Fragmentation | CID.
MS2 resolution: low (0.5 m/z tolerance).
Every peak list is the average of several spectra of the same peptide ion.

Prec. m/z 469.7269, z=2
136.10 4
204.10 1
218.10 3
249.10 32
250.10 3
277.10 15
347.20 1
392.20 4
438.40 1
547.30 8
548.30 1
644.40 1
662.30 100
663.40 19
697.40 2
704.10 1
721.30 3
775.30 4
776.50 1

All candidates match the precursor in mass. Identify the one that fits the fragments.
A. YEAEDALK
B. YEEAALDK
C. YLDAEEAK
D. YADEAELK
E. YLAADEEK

Candidate C. Per candidate, the matched b and y ions number 1 for A, 1 for B, 8 for C, 2 for D and 4 for E.

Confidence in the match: very strong
Explained peaks: 218.10 y2 | 249.10 a2 | 277.10 b2 | 347.20 y3 | 392.20 b3 | 547.30 y5 | 548.30 y5 isotope | 662.30 y6 | 663.40 y6 isotope | 721.30 b6